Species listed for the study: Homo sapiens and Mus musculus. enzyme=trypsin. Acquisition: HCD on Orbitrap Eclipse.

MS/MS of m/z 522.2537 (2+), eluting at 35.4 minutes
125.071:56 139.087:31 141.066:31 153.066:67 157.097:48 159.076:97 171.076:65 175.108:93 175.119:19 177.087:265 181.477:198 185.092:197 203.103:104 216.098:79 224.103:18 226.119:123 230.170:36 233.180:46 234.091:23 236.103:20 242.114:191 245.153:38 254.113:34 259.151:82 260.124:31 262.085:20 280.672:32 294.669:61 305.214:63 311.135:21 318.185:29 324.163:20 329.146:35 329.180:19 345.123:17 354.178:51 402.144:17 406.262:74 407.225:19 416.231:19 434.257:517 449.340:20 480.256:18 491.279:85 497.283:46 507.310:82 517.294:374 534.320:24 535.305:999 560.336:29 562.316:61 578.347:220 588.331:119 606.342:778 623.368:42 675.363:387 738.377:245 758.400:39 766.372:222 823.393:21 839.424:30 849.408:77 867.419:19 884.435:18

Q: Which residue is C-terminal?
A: Glycine, symbol G.

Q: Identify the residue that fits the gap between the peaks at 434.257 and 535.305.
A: The gap comes to 101.048. The residue that fits is threonine (T), residue mass 101.048.

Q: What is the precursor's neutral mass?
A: The neutral mass is 1042.493 Da, from (m/z − 1.00728) × 2.

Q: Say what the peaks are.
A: 177.087 = y2+ | 434.257 = b1+ | 535.305 = b2+ | 606.342 = b3+ | 766.372 = b4+ | 867.419 = b5+ | 159.076 = y2-H2O+ | 260.124 = y3-H2O+ | 517.294 = b2-H2O+ | 588.331 = b3-H2O+ | 849.408 = b5-H2O+ | 406.262 = a1+ | 507.310 = a2+ | 578.347 = a3+ | 738.377 = a4+ | 839.424 = a5+ | 175.108 = int TT-CO | 185.092 = int TT-H2O | 203.103 = int TT | 234.091 = int C(cam)T-CO | 262.085 = int C(cam)T | 305.214 = cleaved tag

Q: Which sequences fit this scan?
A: (tmtpro)-ETAC(cam)TTG
ID confidence: probable

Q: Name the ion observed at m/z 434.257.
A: m/z 434.257, ion b1+, the first residue (E), charge 1+.